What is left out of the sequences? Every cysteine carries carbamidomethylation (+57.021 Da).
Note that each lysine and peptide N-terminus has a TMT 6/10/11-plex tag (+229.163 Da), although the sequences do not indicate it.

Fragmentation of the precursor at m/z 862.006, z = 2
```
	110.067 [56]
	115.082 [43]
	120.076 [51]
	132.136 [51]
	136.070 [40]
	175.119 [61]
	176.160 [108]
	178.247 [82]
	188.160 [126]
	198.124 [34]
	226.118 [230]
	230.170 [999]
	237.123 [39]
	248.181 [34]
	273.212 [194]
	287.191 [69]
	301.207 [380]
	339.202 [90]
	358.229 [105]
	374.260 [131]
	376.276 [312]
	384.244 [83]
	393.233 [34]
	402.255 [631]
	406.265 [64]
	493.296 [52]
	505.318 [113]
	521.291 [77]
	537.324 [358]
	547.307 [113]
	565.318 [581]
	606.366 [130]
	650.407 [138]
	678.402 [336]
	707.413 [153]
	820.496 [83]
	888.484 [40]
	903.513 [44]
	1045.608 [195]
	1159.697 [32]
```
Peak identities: tag ion = 230.17 | b(2) = 402.26 | b(3) = 565.32 | b(1) = 301.21 | a(3) = 537.32 | b(4) = 678.40 | y(1) = 376.28 | internal PQ = 226.12 | y(7) = 1045.61 | a(1) = 273.21 | y(4) = 707.41 | a(4) = 650.41 | a(2) = 374.26 | y(3) = 606.37 | b(3)-H2O = 547.31 | y(2) = 505.32 | internal LPQ = 339.20 | y(5) = 820.50 | b(2)-H2O = 384.24 | b(6) = 903.51 | internal PQ-CO = 198.12
Suggested sequence: ATYLPQLTTEK (99%)
Chemical formula: C73[13C]8H133N15[15N]2O23; Explained intensity: 82%; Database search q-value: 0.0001; Protein: Short/branched chain specific acyl-CoA dehydrogenase, mitochondrial (ACADSB, P45954); Taxon: Homo sapiens; Residues whose order the peaks leave open: P5-Q6

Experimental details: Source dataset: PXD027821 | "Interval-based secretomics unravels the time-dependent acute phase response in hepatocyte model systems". Sample source (organism): Homo sapiens. Experimental condition: material: secretome (cell culture supernatant). Proteolysis was carried out with trypsin. The peptides were measured on Q Exactive.